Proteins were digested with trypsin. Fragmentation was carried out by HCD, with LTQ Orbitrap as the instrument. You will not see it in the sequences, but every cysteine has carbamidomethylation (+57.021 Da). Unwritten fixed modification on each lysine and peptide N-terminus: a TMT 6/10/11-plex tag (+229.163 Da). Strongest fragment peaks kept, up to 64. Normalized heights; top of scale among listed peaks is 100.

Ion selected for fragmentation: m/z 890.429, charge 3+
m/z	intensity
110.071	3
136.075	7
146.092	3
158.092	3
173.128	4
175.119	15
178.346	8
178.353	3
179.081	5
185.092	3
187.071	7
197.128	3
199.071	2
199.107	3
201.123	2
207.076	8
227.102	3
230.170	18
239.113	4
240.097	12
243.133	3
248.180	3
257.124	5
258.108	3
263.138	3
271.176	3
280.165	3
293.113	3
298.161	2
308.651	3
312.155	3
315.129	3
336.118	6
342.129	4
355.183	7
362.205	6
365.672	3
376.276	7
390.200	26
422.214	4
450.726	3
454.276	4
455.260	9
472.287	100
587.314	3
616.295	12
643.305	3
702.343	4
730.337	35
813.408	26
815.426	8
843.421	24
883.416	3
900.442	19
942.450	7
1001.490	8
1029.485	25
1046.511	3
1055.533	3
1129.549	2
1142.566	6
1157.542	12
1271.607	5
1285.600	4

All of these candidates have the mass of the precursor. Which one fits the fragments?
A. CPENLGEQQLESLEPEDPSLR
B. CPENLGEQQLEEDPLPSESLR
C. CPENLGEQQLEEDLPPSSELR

Candidate A, CPENLGEQQLESLEPEDPSLR.

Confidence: fairly confident, 90%
Peak identities: 472.287 (y4), 730.337 (b4), 813.408 (y7), 390.200 (b1), 1029.485 (b7), 843.421 (b5), 900.442 (b6), 230.170 (whole tag), 175.119 (y1), 616.295 (b3), 240.097 (EQ-H2O internal), 1157.542 (b8), 455.260 (y4-NH3), 815.426 (a5), 1001.490 (a7), 942.450 (y8), 187.071 (GE internal), 362.205 (a1), 1142.566 (y10), 257.124 (QQ internal), 1271.607 (y11), 342.129 (PED internal), 1285.600 (b9), 173.128 (SL-CO internal), 702.343 (a4), 454.276 (y4-H2O), 587.314 (y5), 243.133 (LE internal), 315.129 (GEQ internal), 258.108 (EQ internal), 199.107 (PE-CO internal), 883.416 (b6-NH3), 227.102 (PE internal), 185.092 (PS internal), 1055.533 (y9), 271.176 (y2-NH3), 158.092 (y1-NH3), 201.123 (SL internal), 1129.549 (a8)